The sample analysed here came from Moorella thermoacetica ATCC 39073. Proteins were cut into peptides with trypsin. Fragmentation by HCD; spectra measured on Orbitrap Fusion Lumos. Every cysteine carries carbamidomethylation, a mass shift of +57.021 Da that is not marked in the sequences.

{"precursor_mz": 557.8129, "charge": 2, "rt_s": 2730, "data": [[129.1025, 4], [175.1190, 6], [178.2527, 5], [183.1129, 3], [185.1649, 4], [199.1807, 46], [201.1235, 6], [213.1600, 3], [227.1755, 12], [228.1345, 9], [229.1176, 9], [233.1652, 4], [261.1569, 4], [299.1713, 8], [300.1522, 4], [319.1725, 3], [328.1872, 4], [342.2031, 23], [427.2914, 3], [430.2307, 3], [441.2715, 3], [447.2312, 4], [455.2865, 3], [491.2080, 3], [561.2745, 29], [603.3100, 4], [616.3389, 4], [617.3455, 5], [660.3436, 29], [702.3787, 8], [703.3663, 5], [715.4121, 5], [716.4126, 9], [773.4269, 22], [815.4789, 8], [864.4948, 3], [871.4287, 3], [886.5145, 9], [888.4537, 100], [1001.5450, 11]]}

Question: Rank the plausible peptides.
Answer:
1. LIDLVNQSGR (confidence 0.99)

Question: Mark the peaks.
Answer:
ion	m/z
y1	175.12
y3	319.17
y4	447.23
y5	561.27
y6	660.34
y7	773.43
y8	888.45
y9	1001.55
b2	227.18
b3	342.20
b4	455.29
y8-NH3	871.43
a2	199.18
a4	427.29
internal-LV-CO	185.16
internal-ID-CO	201.12
internal-LV	213.16
internal-ID	229.12
internal-DLV	328.19
internal-IDLV	441.27
Probably co-isolated: GAVAVVLAQER, 2+, precursor 556.83. Ions: b3 228.13, b4 299.17, y5 616.34, y6 715.41